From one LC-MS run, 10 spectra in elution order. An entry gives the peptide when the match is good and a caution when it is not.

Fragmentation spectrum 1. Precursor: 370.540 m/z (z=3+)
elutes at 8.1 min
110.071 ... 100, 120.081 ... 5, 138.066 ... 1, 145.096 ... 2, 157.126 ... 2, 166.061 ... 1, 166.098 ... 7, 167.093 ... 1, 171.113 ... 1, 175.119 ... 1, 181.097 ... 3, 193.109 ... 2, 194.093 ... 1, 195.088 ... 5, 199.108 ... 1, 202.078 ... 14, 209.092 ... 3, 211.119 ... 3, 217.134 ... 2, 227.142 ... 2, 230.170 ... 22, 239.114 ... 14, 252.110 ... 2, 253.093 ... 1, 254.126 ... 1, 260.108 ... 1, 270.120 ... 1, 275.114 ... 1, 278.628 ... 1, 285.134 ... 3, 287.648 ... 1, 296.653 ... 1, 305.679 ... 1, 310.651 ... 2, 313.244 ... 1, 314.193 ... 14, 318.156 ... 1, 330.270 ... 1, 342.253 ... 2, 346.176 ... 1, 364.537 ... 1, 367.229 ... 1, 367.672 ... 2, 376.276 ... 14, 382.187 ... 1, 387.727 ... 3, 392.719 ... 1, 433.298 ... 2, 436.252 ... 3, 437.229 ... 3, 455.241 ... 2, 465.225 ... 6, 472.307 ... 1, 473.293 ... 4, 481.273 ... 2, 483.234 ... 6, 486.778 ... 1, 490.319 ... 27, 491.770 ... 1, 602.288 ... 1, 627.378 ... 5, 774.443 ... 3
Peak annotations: {"y1 +K[TMT6plex]": 376.28, "y2 +N": 490.32, "y3 +H": 627.38, "y3 2+": 314.19, "y4 +F": 774.44, "y4 2+": 387.73, "y5 2+ +P": 436.25, "y6 2+ +T": 486.78, "b2 +HT": 239.11, "b4 +PF": 483.23, "b5 2+ +H": 310.65, "b6 2+ +N": 367.67, "y2-H2O": 472.31, "y2-NH3": 473.29, "y3-NH3 2+": 305.68, "b3-H2O": 318.16, "b4-H2O": 465.23, "b5-H2O": 602.29, "a2": 211.12, "a4": 455.24, "parent-H2O 3+": 364.54, "int. TP-CO": 171.11, "int. TP-H2O": 181.10, "int. TP": 199.11, "int. HN": 252.11, "int. FH": 285.13, "int. TPF": 346.18, "int. PFH": 382.19, "Imm-H": 110.07, "Imm-F": 120.08, "cleaved tag": 230.17}
Proposed sequence: HTPFHNK[TMT6plex] (firm, 99%)
Explained intensity: 79%; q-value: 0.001

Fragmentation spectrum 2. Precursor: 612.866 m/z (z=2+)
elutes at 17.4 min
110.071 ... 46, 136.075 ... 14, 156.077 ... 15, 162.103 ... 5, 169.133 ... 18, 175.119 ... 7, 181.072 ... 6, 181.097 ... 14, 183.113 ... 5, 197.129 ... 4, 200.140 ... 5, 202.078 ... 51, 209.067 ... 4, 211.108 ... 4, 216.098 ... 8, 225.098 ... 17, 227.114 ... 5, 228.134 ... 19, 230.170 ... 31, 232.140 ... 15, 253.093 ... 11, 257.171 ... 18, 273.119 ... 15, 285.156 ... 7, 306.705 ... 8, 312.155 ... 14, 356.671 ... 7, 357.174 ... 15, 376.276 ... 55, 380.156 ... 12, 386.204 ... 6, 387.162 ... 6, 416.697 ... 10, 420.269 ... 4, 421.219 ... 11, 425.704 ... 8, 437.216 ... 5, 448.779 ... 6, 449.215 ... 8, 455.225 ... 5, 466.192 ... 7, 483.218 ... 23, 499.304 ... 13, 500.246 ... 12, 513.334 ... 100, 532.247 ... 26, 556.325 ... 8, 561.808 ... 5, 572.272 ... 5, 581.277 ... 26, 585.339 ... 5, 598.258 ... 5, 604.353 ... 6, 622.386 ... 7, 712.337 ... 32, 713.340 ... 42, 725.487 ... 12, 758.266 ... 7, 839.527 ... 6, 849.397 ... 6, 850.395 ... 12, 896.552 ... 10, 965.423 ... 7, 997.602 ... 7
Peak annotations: {"y1 +K[TMT6plex]": 376.28, "y2 +H": 513.33, "y4 +IV": 725.49, "y5 +N": 839.53, "y5 2+": 420.27, "y6 +G": 896.55, "y6 2+": 448.78, "y7 +T": 997.60, "y7 2+": 499.30, "y8 2+ +N": 556.33, "b2 +LN": 228.13, "b4 +TG": 386.20, "b5 +N": 500.25, "b2-NH3": 211.11, "b3-NH3": 312.16, "b5-NH3": 483.22, "a2": 200.14, "parent-NH3 2+": 604.35, "int. NTG": 273.12, "int. GNI": 285.16, "int. NTGN": 387.16, "Imm-H": 110.07, "cleaved tag": 230.17}
Proposed sequence: LNTGNIVHK[TMT6plex] (firm, 99%)
Explained intensity: 46%; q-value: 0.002; From protein: TonB-dependent siderophore receptor (EU348_19685, A0A411DSC4); Protein positions: 351-359

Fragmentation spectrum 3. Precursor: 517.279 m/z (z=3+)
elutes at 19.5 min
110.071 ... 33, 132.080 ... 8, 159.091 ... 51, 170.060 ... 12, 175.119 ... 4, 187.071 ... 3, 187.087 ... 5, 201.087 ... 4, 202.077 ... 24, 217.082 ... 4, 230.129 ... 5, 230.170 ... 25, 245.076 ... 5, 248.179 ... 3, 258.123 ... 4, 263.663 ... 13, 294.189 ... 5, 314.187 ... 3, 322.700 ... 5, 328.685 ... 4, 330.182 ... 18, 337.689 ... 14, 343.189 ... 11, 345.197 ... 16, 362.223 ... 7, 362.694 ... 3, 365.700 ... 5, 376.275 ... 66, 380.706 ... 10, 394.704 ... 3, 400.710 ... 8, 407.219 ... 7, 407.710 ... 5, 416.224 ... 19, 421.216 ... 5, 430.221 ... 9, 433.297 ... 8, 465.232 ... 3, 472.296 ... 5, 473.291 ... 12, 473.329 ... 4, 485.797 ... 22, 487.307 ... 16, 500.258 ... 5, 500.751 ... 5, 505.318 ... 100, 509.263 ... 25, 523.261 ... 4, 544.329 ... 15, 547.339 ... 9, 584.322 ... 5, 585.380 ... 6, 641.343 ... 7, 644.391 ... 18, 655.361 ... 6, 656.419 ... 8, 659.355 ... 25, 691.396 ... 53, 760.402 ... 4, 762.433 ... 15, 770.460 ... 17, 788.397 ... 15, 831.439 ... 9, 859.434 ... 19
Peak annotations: {"y1 +K[TMT6plex]": 376.28, "y2 +E": 505.32, "y3 +W": 691.40, "y4 +A": 762.43, "b2 +DK[TMT6plex]": 473.29, "b3 +A": 544.33, "b4 +D": 659.36, "b4 2+": 330.18, "b5 +E": 788.40, "b5 2+": 394.70, "b6 +A": 859.43, "b6 2+": 430.22, "b7 2+ +W": 523.26, "y2-H2O": 487.31, "y3-NH3 2+": 337.69, "b3-H2O 2+": 263.66, "b4-H2O": 641.34, "b6-H2O 2+": 421.22, "a5": 760.40, "a6": 831.44, "int. AD": 187.07, "int. EA": 201.09, "int. DE-CO": 217.08, "int. AW-CO": 230.13, "int. DE": 245.08, "int. AW": 258.12, "Imm-W": 159.09, "cleaved tag": 230.17}
Proposed sequence: DK[TMT6plex]ADEAWEK[TMT6plex] (firm, 99%)
Explained intensity: 60%; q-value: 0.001

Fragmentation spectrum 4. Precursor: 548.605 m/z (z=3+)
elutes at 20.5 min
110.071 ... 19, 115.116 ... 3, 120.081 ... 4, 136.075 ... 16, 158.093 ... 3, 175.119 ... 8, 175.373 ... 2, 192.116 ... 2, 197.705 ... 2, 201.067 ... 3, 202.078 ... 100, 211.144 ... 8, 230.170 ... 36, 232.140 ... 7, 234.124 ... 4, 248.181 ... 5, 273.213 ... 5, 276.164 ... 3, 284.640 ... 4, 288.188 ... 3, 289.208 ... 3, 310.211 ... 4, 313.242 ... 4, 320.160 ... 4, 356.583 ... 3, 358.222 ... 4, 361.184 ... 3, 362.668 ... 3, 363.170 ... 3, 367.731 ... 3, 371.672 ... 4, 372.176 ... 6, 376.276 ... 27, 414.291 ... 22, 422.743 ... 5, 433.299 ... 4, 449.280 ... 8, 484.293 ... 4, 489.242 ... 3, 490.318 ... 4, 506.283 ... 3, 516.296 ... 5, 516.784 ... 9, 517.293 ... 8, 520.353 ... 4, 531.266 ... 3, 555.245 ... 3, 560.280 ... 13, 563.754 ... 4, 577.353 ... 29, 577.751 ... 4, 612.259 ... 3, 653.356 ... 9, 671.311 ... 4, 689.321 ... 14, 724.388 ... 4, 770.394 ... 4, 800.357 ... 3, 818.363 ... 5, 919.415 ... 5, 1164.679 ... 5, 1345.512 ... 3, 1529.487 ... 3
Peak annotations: {"y1 +R": 175.12, "y2 +G": 232.14, "y3 +E": 361.18, "y4 +Q": 489.24, "y5 +A": 560.28, "y6 +E": 689.32, "y7 +E": 818.36, "y8 +T": 919.42, "b2 +[TMT6plex]-LA": 414.29, "b3 +Y": 577.35, "b4 +M[Oxidation]": 724.39, "y1-NH3": 158.09, "y6-H2O": 671.31, "y7-H2O": 800.36, "Imm-Y": 136.08, "cleaved tag": 230.17}
Proposed sequence: [TMT6plex]-LAYM[Oxidation]TEEAQEGR at M+1 (firm, 99%)
Explained intensity: 35%; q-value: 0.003; From protein: 1,4-dihydroxy-2-naphthoyl-CoA synthase (menB, A0A411DN19); Protein positions: 249-260

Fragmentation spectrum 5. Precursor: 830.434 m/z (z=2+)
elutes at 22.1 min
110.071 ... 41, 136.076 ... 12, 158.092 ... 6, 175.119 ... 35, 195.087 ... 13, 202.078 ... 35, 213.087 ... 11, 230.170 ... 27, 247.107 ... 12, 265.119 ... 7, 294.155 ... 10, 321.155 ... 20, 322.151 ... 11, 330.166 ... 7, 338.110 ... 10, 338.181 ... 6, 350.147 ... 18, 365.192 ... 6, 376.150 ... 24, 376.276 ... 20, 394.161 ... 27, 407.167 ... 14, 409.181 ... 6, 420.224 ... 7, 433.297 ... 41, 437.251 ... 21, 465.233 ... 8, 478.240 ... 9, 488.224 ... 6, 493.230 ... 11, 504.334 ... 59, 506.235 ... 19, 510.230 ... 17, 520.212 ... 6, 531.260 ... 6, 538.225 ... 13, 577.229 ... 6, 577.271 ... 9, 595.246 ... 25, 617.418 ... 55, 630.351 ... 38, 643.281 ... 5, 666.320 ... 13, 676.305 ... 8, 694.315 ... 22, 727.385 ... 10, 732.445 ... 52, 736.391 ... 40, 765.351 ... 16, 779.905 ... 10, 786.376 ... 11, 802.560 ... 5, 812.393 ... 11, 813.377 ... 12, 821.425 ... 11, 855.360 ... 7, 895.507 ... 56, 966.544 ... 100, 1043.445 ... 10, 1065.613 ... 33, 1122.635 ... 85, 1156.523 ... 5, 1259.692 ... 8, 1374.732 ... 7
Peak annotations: {"y1 +K[TMT6plex]": 376.28, "y2 +G": 433.30, "y3 +A": 504.33, "y4 +I": 617.42, "y5 +D": 732.45, "y6 +Y": 895.51, "y7 +A": 966.54, "y8 +V": 1065.61, "y9 +G": 1122.64, "y10 +H": 1259.69, "y10 2+": 630.35, "y11 +D": 1374.73, "y12 2+ +P": 736.39, "y13 2+ +S": 779.91, "b5": 538.23, "b6 +G": 595.25, "b7 +V": 694.32, "b8 +A": 765.35, "b10 +YD": 1043.45, "b11 +I": 1156.52, "y12-H2O 2+": 727.39, "b5-H2O": 520.21, "b7-H2O": 676.31, "a5": 510.23, "a7": 666.32, "parent-H2O 2+": 821.43, "int. HG": 195.09, "int. PD": 213.09, "int. HGV": 294.16, "int. PDH": 350.15, "int. HGVA": 365.19, "int. PDHG": 407.17, "int. DHGV": 409.18, "int. PDHGV": 506.24, "int. PDHGVA": 577.27, "Imm-H": 110.07, "Imm-Y": 136.08, "cleaved tag": 230.17}
Proposed sequence: TSPDHGVAYDIAGK[TMT6plex] (firm, 99%)
Explained intensity: 74%; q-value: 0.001

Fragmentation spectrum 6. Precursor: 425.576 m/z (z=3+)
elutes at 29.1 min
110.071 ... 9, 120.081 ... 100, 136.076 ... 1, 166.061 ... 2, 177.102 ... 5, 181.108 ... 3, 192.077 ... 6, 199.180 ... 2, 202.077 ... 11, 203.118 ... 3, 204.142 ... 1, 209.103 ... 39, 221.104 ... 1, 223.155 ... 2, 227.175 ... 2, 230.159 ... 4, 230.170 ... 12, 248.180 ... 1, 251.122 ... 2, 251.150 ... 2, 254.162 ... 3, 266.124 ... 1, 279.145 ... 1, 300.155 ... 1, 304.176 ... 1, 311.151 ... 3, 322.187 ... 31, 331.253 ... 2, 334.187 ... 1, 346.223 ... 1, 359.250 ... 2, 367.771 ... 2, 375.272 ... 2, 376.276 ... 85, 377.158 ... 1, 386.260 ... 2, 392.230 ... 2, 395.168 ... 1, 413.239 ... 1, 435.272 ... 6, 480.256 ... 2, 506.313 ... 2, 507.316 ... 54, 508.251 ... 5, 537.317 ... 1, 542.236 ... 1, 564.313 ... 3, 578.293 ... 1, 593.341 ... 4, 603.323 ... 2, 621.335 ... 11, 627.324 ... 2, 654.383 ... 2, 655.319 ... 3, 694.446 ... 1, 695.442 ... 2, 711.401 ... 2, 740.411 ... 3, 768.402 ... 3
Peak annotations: {"y1 +K[TMT6plex]": 376.28, "y2 +M": 507.32, "y2 2+": 254.16, "y3 +F": 654.38, "y4 +G": 711.40, "b2 +AH": 209.10, "b3 +I": 322.19, "b4 +L": 435.27, "b5 +E": 564.31, "b6 +G": 621.34, "b7 +F": 768.40, "y1-NH3": 359.25, "y8-H2O 2+": 593.34, "b3-H2O": 304.18, "b6-H2O": 603.32, "a2": 181.11, "a7": 740.41, "int. IL-CO": 199.18, "int. HI-CO": 223.16, "int. IL": 227.18, "int. HI": 251.15, "int. LEG": 300.16, "int. ILEG": 413.24, "Imm-H": 110.07, "Imm-F": 120.08, "cleaved tag": 230.17}
Proposed sequence: AHILEGFMK[TMT6plex] (firm, 99%)
Explained intensity: 83%; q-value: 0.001

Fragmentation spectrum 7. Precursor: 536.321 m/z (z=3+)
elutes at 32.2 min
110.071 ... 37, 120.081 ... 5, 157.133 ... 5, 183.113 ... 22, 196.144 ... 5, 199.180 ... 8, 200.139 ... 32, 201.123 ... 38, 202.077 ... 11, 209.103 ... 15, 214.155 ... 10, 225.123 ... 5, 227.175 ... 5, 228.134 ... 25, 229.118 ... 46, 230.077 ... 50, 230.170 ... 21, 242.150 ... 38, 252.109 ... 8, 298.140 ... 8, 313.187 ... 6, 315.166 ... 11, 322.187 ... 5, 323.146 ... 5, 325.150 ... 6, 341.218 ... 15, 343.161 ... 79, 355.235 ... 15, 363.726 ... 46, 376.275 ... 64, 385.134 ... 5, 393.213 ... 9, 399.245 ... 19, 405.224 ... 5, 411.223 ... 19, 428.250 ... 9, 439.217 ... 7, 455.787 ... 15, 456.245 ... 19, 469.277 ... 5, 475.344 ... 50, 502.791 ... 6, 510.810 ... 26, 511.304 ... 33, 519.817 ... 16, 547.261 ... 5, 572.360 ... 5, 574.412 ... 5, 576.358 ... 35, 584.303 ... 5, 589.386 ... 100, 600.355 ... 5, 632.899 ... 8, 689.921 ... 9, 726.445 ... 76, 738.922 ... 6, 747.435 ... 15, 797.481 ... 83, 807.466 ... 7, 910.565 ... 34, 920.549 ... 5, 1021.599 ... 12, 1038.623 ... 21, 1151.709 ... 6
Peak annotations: {"y1 +K[TMT6plex]": 376.28, "y2 +V": 475.34, "y3 +N": 589.39, "y4 +H": 726.45, "y4 2+": 363.73, "y5 +A": 797.48, "y5 2+": 399.25, "y6 +I": 910.57, "y6 2+": 455.79, "y7 +Q": 1038.62, "y7 2+": 519.82, "y8 +I": 1151.71, "y8 2+": 576.36, "y9 2+ +L": 632.90, "y10 2+ +N": 689.92, "y11 2+ +D": 747.44, "b2 +ID": 229.12, "b3 +N": 343.16, "b4 +L": 456.25, "y3-NH3": 572.36, "y7-NH3": 1021.60, "y7-NH3 2+": 511.30, "y11-NH3 2+": 738.92, "b3-H2O": 325.15, "b4-NH3": 439.22, "a2": 201.12, "a3": 315.17, "a4": 428.25, "int. LI-CO": 199.18, "int. NL-CO": 200.14, "int. AH": 209.10, "int. IQ-CO": 214.16, "int. LI": 227.18, "int. NL": 228.13, "int. DN": 230.08, "int. IQ": 242.15, "int. HN": 252.11, "int. QIA": 313.19, "int. IAH": 322.19, "int. AHN": 323.15, "int. NLI": 341.22, "int. LIQ": 355.24, "int. NLIQ": 469.28, "Imm-H": 110.07, "cleaved tag": 230.17}
Proposed sequence: IDNLIQIAHNVK[TMT6plex] (firm, 99%)
Explained intensity: 88%; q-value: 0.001

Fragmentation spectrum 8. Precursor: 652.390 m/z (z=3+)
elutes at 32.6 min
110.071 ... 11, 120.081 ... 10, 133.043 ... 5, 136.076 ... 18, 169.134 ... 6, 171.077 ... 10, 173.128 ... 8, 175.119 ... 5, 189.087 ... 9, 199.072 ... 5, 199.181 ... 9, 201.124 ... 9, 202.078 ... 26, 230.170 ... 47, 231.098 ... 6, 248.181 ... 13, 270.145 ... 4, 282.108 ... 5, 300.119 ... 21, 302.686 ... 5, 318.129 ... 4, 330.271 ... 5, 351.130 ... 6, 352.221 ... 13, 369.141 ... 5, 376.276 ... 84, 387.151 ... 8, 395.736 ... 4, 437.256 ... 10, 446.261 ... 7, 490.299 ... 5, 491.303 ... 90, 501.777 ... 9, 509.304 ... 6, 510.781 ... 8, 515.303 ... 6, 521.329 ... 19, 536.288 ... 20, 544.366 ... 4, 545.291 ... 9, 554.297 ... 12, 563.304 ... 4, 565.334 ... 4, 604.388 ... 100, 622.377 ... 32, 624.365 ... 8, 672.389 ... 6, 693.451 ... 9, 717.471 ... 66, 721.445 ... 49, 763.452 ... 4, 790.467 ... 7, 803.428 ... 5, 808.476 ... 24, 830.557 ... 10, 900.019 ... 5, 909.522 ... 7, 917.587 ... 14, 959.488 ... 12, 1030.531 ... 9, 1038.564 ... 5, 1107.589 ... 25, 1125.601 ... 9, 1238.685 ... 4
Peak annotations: {"y1 +K[TMT6plex]": 376.28, "y2 +D": 491.30, "y3 +I": 604.39, "y4 +L": 717.47, "y5 +L": 830.56, "y6 +S": 917.59, "b2 +K[TMT6plex]Y": 521.33, "b3 +T": 622.38, "b4 +V": 721.45, "b5 +S": 808.48, "b6 +T": 909.52, "b7 +E": 1038.56, "b8 +S": 1125.60, "b8 2+": 563.30, "b9 +L": 1238.69, "y7-NH3 2+": 515.30, "y8-H2O 2+": 565.33, "b3-H2O 2+": 302.69, "b4-H2O 2+": 352.22, "b5-H2O": 790.47, "b5-H2O 2+": 395.74, "b6-H2O 2+": 446.26, "b7-H2O 2+": 510.78, "b8-H2O": 1107.59, "b8-H2O 2+": 554.30, "a1": 330.27, "a4": 693.45, "int. ST-H2O": 171.08, "int. TV-CO": 173.13, "int. ST": 189.09, "int. TV": 201.12, "int. TE": 231.10, "int. STE-H2O": 300.12, "int. STE": 318.13, "Imm-Y": 136.08, "cleaved tag": 230.17}
Proposed sequence: K[TMT6plex]YTVSTESLLIDK[TMT6plex] (firm, 98%)
Explained intensity: 77%; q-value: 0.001; From protein: Catalase-peroxidase (katG, A0A411DK29); Protein positions: 619-631

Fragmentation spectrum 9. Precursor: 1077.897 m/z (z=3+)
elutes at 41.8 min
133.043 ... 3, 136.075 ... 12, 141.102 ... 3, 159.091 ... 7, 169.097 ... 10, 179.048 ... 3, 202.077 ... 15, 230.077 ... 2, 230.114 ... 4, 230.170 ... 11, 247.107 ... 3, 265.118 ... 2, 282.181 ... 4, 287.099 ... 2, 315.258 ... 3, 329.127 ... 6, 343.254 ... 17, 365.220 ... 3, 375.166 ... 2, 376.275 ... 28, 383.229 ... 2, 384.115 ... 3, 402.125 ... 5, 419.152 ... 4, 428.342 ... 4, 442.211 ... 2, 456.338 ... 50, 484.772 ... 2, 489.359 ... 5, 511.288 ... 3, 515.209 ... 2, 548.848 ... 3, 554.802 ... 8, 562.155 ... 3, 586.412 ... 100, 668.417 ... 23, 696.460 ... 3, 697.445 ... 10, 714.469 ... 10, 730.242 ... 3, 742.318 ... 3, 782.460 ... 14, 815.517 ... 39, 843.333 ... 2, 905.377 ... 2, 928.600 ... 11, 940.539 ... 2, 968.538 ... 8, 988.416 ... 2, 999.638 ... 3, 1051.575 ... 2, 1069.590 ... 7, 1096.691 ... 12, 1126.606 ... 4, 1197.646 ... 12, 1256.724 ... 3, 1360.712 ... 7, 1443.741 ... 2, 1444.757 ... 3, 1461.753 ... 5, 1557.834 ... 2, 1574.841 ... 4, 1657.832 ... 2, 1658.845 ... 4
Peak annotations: {"y1 +K[TMT6plex]": 376.28, "y2 +I": 489.36, "y3 +P": 586.41, "y4 +Q": 714.47, "y5 +T": 815.52, "y6 +I": 928.60, "y7 +A": 999.64, "y8 +P": 1096.69, "y8 2+": 548.85, "y9 +C[Carbamidomethyl]": 1256.72, "y14": 1657.83, "b1 +[TMT6plex]-L": 343.25, "b2 +I": 456.34, "b4 +PN[Deamidated]": 668.42, "b5 +N": 782.46, "b6 +W": 968.54, "b7 +T": 1069.59, "b8 +G": 1126.61, "b9 +A": 1197.65, "b10 +Y": 1360.71, "b11 +T": 1461.75, "b12 +L": 1574.84, "y4-H2O": 696.46, "y4-NH3": 697.45, "b7-H2O": 1051.58, "b11-H2O": 1443.74, "a1": 315.26, "a2": 428.34, "a6": 940.54, "int. PA-CO": 141.10, "int. PA": 169.10, "int. N[Deamidated]N": 230.08, "int. TQ": 230.11, "int. YT-H2O": 247.11, "int. YT": 265.12, "int. PAI": 282.18, "int. N[Deamidated]GGG": 287.10, "int. C[Carbamidomethyl]PA": 329.13, "int. PAIT": 383.23, "int. C[Carbamidomethyl]PAI": 442.21, "int. PAITQ": 511.29, "Imm-C(cam)": 133.04, "Imm-Y": 136.08, "Imm-W": 159.09, "cleaved tag": 230.17, "b11-H2O M+1": 1444.76, "y14 M+1": 1658.85}
Proposed sequence: [TMT6plex]-LIPN[Deamidated]NWTGAYTLN[Deamidated]GGGDC[Carbamidomethyl]PAITQPIK[TMT6plex] (good, 95%)
Explained intensity: 88%; From protein: Uncharacterized protein (EU348_16825, A0A411DQW5); Protein positions: 74-99

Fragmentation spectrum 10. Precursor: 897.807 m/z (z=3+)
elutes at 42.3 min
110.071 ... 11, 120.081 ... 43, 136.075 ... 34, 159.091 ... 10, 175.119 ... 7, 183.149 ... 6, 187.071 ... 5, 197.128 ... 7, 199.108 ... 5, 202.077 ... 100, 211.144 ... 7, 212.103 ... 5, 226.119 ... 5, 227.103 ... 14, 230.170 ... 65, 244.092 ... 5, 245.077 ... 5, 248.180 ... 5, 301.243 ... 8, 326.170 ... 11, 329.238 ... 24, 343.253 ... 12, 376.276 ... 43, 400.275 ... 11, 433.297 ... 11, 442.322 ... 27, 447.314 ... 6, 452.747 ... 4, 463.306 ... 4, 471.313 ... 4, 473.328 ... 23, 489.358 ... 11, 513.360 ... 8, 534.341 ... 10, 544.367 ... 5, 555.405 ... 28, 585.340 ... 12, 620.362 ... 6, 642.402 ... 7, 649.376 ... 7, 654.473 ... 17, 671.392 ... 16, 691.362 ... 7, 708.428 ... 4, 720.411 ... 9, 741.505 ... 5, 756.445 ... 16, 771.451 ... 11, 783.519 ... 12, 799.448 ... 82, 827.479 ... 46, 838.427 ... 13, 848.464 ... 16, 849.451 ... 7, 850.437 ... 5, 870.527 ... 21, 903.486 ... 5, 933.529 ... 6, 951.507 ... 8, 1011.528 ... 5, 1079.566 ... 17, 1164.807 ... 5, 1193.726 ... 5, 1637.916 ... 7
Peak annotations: {"y1 +K[TMT6plex]": 376.28, "y2 +G": 433.30, "y3 +T": 534.34, "y5 +GE": 720.41, "y7 +GA": 848.46, "y8 +Y": 1011.53, "b4": 691.36, "b5 +F": 838.43, "b6 +I": 951.51, "b7 +Q": 1079.57, "int. PEV": 326.17, "Imm-F": 120.08, "Imm-Y": 136.08, "cleaved tag": 230.17}
Proposed sequence: [TMT6plex]-AN[Deamidated]QFFIQPEVLYYGAGETGK[TMT6plex] (fair, 75%); else [TMT6plex]-ANQ[Deamidated]FFIQPEVLYYGAGETGK[TMT6plex] (speculative, 20%)
Localization is not certain.
From protein: PorT family protein (EU348_04925, A0A411DJL2); Protein positions: 64-83

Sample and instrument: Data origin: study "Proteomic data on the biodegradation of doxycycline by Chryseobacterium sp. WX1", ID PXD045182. This one is from Chryseobacterium sp. P567. Sample details: strain: WX1; material: cells; time: 24 h; medium: doxycycline degradation medium. Protease used: trypsin. Acquisition: HCD on Orbitrap Exploris 480.